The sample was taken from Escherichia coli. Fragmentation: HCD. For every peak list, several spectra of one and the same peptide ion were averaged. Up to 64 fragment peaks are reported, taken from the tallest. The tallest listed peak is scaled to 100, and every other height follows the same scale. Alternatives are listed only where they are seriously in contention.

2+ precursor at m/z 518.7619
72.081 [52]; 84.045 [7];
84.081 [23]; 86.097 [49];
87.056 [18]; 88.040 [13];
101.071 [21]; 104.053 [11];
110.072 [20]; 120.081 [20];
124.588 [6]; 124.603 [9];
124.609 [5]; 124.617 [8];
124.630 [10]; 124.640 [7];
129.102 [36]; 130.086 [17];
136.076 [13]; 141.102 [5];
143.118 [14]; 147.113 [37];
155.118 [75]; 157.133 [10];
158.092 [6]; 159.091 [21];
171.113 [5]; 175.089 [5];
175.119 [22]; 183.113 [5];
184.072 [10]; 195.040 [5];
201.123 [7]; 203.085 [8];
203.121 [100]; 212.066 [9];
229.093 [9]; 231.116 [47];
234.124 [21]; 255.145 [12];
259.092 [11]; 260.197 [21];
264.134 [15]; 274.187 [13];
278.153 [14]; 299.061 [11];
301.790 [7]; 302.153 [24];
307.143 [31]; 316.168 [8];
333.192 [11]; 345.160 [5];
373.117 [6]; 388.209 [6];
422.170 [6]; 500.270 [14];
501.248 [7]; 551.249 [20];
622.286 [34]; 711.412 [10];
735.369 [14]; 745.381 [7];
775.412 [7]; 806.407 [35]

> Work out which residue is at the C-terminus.
Lysine, written K.

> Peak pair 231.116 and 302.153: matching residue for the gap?
It works out to 71.037, which fits alanine (A) (residue mass 71.037).

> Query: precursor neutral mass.
By the relation M = (m/z − 1.00728) × 2, M is 1035.509 Da.

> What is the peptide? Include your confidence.
#1 VMALAGSEMK (confidence 99%)

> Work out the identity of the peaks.
147.113: y1+, 278.153: y2+, 551.249: y5+, 622.286: y6+, 735.369: y7+, 806.407: y8+, 231.116: b2+, 302.153: b3+, 129.102: y1-H2O+, 130.086: y1-NH3+, 203.121: a2+, 175.089: internal MA-CO, 203.085: internal MA, 316.168: internal MAL, 72.081: Imm-V, 84.045: Imm-E-H2O, 84.081: Imm-K-NH3, 86.097: Imm-L/I, 104.053: Imm-M